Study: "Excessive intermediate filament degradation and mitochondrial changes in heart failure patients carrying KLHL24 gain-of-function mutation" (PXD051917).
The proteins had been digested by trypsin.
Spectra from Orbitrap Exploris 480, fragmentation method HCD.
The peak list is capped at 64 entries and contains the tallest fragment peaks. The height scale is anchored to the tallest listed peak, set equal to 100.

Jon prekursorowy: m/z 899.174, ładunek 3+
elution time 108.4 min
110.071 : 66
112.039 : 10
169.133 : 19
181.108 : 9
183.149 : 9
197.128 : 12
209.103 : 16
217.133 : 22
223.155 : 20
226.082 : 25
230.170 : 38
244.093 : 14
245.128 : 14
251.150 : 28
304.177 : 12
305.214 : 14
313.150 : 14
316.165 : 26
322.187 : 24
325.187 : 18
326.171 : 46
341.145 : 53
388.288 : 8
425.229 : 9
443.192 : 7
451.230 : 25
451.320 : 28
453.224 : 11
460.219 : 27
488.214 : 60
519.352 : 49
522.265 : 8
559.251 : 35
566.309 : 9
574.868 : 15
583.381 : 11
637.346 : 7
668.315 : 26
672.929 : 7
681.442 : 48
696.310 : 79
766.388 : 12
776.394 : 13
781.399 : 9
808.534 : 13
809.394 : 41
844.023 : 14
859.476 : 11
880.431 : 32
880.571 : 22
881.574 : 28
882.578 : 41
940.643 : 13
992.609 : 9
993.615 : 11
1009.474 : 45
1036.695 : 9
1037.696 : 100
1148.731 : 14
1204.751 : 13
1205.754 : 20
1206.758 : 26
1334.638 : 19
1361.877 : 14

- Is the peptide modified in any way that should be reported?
  Yes, this peptide has acetylation on the N-terminus, a TMTpro tag on K18 and a TMTpro tag on K19.

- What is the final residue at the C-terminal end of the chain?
  The residue is lysine (K).

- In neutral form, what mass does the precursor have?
  2694.500 Da = 3 × (m/z − 1.00728).

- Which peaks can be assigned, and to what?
  y4+ = 1037.696; b6+ = 696.310; immonium H = 110.071; b4+ = 488.214; b3+ = 341.145; y4++ = 519.352; y7++ = 681.442; int(PLD) = 326.171; b9+ = 1009.474; b7+ = 809.394; b5+ = 559.251; b8+ = 880.431; int(HL) = 251.150; y1+ = 451.320; a4+ = 460.219; a6+ = 668.315; int(PFA) = 316.165; b2-H2O+ = 226.082; int(HLAE) = 451.230; int(AHL) = 322.187; int(PF-CO) = 217.133; int(HL-CO) = 223.155; int(PV-CO) = 169.133; b12+ = 1334.638; int(PVQ) = 325.187; int(AH) = 209.103; y5-NH3++ = 574.868; y7+ = 1361.877; y5-NH3+ = 1148.731; a3+ = 313.150; cleaved tag = 305.214; y10++ = 844.023; b2+ = 244.093; int(PF) = 245.128; y3+ = 940.643; int(PV) = 197.128; int(PFAH) = 453.224; y5++ = 583.381; int(AH-CO) = 181.108; a7+ = 781.399; int(PFAHL) = 566.309; y7-NH3++ = 672.929; int(PFAHLA) = 637.346

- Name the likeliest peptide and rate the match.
  (ac)-SNPFAHLAEPLDPVQPGK(tmtpro)K(tmtpro) - 99%

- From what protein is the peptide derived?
  Cytoplasmic aconitate hydratase (ACO1, P21399), residues 2 to 20.